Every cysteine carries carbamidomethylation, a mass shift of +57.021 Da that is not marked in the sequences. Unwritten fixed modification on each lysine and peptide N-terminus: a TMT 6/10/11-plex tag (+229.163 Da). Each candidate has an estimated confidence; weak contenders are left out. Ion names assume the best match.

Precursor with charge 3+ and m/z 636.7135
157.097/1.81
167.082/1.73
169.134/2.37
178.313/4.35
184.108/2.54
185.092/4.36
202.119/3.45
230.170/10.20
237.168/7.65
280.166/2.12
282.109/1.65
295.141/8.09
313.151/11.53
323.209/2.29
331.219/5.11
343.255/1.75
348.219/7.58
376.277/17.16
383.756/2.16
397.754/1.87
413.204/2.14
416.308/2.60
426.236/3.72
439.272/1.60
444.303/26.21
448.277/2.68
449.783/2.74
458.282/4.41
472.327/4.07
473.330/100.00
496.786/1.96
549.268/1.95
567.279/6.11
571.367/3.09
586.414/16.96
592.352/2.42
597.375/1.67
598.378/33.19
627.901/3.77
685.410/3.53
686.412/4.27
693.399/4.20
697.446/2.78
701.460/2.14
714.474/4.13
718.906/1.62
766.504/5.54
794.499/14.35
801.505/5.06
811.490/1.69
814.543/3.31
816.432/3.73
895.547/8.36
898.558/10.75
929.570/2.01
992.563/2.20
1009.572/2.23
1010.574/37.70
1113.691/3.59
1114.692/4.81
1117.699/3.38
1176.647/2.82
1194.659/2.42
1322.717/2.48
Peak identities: [(157.097, "internal PS-28"), (167.082, "internal PS-18"), (185.092, "internal PS"), (230.170, "cleaved tag"), (237.168, "y2^2+"), (295.141, "internal PSQ-18"), (313.151, "internal PSQ"), (331.219, "b1"), (376.277, "y1"), (413.204, "internal PVTD"), (416.308, "a2"), (426.236, "internal PSQL"), (444.303, "b2"), (449.783, "y6^2+"), (473.330, "y2"), (567.279, "internal PGPVTD"), (586.414, "y3"), (598.378, "b4"), (697.446, "y4-17"), (714.474, "y4"), (766.504, "a6"), (794.499, "b6"), (801.505, "y5"), (895.547, "b7"), (898.558, "y6"), (992.563, "b8-18"), (1010.574, "b8"), (1176.647, "b10-18"), (1194.659, "b10"), (1322.717, "b11")]
Possible identities:
#1 TLPGPVTDPSQLPK (prob. 99%)
Molecular formula: C81[13C]8H148N18[15N]2O25
Precursor mass error: +2.8 ppm
Matched intensity: 78%
Bond coverage: 11 of 13
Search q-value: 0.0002
Neutral mass: 1907.119 Da

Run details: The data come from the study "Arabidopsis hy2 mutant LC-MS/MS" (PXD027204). Species sampled: Arabidopsis thaliana. Experimental condition: strain: Col-4; material: seedlings; genotype: wild type; medium: half-strength Murashige and Skoog, 1% sucrose, agar; fraction: 5. Proteins were cut into peptides with trypsin. Run on Orbitrap Fusion Lumos, fragmented with HCD.